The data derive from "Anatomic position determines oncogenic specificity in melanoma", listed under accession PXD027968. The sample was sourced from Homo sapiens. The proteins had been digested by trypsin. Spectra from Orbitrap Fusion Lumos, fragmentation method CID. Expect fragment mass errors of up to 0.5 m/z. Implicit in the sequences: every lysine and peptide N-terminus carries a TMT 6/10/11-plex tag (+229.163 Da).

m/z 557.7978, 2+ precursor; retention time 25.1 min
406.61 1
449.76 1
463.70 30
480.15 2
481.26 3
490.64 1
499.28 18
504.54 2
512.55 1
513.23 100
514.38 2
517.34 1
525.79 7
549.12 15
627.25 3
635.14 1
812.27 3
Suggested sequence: HIM[Oxidation]GQNVA, very high, 99%
Calculated mass: 1113.5804 Da | Precursor mass error: +0.6 ppm | Intensity explained: 72% | Bonds covered: 5 of 7 | Precursor neutral mass: 1113.581 Da | Order taken from the database: H1-I2, G4-Q5
What each peak is:
406.61 1 ?
449.76 1 ?
463.70 30 b6^2
480.15 2 b2
481.26 3 ?
490.64 1 ?
499.28 18 ?
504.54 2 ?
512.55 1 ?
513.23 100 b7^2
514.38 2 ?
517.34 1 ?
525.79 7 ?
549.12 15 ?
627.25 3 b3
635.14 1 ?
812.27 3 b5